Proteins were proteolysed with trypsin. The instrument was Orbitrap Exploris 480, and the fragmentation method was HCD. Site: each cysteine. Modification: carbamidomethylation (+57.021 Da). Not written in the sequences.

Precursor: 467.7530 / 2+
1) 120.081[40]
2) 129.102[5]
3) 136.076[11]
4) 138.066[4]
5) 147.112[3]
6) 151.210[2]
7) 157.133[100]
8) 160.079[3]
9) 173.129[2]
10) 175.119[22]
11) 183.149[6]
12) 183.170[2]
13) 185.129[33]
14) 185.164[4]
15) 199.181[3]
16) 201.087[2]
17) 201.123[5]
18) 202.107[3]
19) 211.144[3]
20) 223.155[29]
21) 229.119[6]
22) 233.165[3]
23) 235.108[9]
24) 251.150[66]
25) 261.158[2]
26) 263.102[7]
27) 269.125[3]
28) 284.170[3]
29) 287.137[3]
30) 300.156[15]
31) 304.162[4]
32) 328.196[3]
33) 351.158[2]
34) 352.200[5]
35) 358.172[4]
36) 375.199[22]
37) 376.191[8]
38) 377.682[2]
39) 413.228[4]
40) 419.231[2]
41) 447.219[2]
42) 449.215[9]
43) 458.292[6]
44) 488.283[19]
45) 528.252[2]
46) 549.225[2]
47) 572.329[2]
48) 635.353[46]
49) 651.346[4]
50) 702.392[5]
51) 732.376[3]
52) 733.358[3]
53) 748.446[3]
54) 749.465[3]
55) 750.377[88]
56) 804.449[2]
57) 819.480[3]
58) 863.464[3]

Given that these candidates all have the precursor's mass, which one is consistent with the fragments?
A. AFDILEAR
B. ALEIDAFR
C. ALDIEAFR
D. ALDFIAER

Which one? D, ALDFIAER. The counts of b and y ions that match are 5 for A, 4 for B, 6 for C and 10 for D.

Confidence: almost certain, 99%
Peaks accounted for:
Imm-F: 120.081
a2: 157.133
y1: 175.119
b2: 185.129
int AE: 201.087
int LD-28: 201.123
int LD: 229.119
int FI-28: 233.165
int DF-28: 235.108
int FI: 261.158
int DF: 263.102
y2-17: 287.137
b3: 300.156
y2: 304.162
y3-17: 358.172
y3: 375.199
a4: 419.231
b4: 447.219
y4: 488.283
y5: 635.353
y6-17: 733.358
y6: 750.377
y7: 863.464